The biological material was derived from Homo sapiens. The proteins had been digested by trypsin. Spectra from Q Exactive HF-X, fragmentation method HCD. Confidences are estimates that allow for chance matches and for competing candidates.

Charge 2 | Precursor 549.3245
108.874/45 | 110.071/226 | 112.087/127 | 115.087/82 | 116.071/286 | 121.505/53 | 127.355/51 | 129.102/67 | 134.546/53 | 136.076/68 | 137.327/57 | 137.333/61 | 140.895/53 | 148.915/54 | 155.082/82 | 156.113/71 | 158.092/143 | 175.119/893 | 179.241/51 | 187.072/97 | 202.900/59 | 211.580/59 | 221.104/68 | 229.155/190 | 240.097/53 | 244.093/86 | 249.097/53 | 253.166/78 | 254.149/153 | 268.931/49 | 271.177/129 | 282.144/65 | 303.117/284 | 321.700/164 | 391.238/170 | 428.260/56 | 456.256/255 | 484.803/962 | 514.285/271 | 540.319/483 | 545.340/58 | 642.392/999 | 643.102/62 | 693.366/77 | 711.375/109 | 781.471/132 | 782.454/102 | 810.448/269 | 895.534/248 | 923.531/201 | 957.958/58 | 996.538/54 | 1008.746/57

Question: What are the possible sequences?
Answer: EGIRPGTVLR [near certain]

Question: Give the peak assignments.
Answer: y1 at 175.119, y5 at 545.340, y6 at 642.392, y6++ at 321.700, y9++ at 484.803, b2 at 187.072, b4 at 456.256, b7 at 711.375, b8 at 810.448, b9 at 923.531, y1-NH3 at 158.092, y2-NH3 at 271.177, y7-NH3 at 781.471, y7-NH3++ at 391.238, b3-H2O at 282.144, b7-H2O at 693.366, a4 at 428.260, a8 at 782.454, a9 at 895.534, parent-H2O++ at 540.319, int PG at 155.082, R-NH3 immonium at 112.087

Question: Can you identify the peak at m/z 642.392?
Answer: The annotation at m/z 642.392 is y6, which stands for the last 6 residues (PGTVLR), charge 1+.

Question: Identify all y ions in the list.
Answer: y1, y5, y6 and y9.

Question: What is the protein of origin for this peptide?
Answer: Galectin-7 (LGALS7, P47929), residues 12 to 21.

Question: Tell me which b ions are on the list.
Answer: b2, b4, b7, b8 and b9.